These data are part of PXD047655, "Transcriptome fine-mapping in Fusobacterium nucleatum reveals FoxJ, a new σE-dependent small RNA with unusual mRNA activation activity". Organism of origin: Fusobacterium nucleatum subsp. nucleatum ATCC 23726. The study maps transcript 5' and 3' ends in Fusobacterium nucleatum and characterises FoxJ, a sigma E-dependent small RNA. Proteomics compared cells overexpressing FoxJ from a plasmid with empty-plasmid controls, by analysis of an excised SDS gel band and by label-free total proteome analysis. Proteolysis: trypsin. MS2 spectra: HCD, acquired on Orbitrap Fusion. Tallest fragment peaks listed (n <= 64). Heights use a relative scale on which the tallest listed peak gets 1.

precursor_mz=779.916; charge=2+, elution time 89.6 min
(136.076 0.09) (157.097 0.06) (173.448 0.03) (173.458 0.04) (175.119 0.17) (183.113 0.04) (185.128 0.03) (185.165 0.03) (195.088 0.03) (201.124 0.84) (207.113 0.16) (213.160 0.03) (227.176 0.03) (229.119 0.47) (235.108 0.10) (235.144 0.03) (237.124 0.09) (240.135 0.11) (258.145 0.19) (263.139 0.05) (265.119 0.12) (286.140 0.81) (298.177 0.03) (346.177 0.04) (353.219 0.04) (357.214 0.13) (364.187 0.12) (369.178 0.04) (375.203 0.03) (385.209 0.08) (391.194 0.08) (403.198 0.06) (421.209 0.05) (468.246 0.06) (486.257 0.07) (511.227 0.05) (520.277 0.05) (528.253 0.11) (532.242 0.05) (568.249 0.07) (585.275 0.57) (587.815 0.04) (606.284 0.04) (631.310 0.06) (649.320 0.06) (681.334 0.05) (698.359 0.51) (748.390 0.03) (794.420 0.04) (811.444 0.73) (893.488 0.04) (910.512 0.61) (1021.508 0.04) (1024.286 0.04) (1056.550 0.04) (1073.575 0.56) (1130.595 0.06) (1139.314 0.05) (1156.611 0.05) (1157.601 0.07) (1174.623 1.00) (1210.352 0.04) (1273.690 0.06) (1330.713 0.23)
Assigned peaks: 175.12 -> y1 | 391.19 -> y3 | 528.25 -> y4 | 585.28 -> y5 | 698.36 -> y6 | 811.44 -> y7 | 910.51 -> y8 | 1073.58 -> y9 | 1174.62 -> y10 | 587.82 -> y10^2 | 1273.69 -> y11 | 1330.71 -> y12 | 229.12 -> b2 | 286.14 -> b3 | 385.21 -> b4 | 486.26 -> b5 | 649.32 -> b6 | 748.39 -> b7 | 511.23 -> y4-NH3 | 568.25 -> y5-NH3 | 681.33 -> y6-NH3 | 794.42 -> y7-NH3 | 893.49 -> y8-NH3 | 1056.55 -> y9-NH3 | 1156.61 -> y10-H2O | 1157.60 -> y10-NH3 | 468.25 -> b5-H2O | 631.31 -> b6-H2O | 201.12 -> a2 | 258.15 -> a3 | 357.21 -> a4 | 157.10 -> internal-GV | 185.17 -> internal-VI-CO | 195.09 -> internal-GH | 213.16 -> internal-VI | 227.18 -> internal-IL | 235.14 -> internal-YV-CO | 237.12 -> internal-TY-CO | 263.14 -> internal-YV | 265.12 -> internal-TY | 346.18 -> internal-VTY-H2O | 364.19 -> internal-VTY | 421.21 -> internal-GVTY | 136.08 -> immonium Y
Best match: DIGVTYVILGHSER 99%
Mods: none
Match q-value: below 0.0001
Protein match: Triosephosphate isomerase (tpiA, Q8RDX7)
Location: 85-98
Protein's organism: Fusobacterium nucleatum